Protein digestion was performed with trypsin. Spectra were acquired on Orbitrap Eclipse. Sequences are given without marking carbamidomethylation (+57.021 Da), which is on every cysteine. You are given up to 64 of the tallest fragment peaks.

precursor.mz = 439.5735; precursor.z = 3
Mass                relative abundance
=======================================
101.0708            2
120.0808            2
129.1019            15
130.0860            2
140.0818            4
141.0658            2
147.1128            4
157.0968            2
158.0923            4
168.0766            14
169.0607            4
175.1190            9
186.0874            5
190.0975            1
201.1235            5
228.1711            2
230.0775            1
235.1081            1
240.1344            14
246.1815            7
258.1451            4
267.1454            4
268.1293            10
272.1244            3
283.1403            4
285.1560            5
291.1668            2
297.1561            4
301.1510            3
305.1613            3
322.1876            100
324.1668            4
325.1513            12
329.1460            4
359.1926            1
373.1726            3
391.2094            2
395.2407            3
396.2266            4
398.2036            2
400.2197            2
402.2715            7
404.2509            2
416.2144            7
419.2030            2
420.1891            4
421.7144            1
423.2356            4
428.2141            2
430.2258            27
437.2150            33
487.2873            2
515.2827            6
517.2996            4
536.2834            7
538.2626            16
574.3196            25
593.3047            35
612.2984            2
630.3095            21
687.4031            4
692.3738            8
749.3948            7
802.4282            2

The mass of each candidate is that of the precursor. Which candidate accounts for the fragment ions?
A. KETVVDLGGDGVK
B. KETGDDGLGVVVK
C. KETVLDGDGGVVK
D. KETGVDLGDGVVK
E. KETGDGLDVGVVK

Answer: D
Matched ions (b and y): 5 for A, 5 for B, 7 for C, 12 for D and 6 for E.

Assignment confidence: 99%
Marked peaks: {"y6": 574.32, "b6": 630.31, "y1-H2O": 129.10, "b2-H2O": 240.13, "b4": 416.21, "y2": 246.18, "y4": 402.27, "b5": 515.28, "GDGV internal": 329.15, "y5": 517.30, "y7": 687.40, "y1": 147.11, "b2": 258.15, "TGVD internal": 373.17, "GVD internal": 272.12, "b6-H2O": 612.30, "y8": 802.43, "y1-NH3": 130.09, "a5": 487.29, "y2-H2O": 228.17, "b4-H2O": 398.20, "GDG internal": 230.08, "b3": 359.19}